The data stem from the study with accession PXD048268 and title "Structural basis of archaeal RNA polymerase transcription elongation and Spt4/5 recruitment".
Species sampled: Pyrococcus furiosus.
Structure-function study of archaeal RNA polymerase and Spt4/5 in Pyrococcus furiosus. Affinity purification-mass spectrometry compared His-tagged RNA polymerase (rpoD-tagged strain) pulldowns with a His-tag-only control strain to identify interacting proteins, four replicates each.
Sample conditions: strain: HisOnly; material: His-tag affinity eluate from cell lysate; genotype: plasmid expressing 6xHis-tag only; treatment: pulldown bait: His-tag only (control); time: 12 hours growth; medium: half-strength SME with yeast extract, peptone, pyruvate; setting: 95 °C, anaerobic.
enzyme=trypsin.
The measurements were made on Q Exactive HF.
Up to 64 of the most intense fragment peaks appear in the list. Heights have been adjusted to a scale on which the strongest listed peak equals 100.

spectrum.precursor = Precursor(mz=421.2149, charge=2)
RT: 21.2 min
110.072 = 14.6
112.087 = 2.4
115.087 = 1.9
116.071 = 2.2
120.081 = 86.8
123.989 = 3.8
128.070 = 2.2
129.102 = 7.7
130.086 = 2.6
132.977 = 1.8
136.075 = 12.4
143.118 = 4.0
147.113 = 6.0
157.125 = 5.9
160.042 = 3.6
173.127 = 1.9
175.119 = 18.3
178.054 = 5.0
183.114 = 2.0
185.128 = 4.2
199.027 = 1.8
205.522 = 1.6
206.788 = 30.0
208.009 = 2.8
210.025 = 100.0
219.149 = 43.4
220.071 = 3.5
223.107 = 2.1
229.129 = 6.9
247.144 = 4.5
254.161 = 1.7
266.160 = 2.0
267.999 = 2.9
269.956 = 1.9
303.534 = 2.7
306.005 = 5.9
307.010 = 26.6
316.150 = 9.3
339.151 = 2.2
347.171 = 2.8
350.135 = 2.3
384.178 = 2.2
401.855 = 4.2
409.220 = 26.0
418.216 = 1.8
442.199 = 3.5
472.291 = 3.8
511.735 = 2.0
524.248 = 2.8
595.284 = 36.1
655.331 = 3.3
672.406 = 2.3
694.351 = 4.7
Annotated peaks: 120.08 = immonium F; 219.15 = a2; 595.28 = y5; 409.22 = y3; 175.12 = y1; 136.08 = immonium Y; 694.35 = y6; 247.14 = b2; 524.25 = y4; 112.09 = immonium R-NH3; 350.14 = internal-ADY
Putative IDs:
#1 FVADYAR | 99%
Modified residues: none
Share of listed intensity explained: 44%
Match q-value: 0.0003
Measured neutral mass: 840.415 Da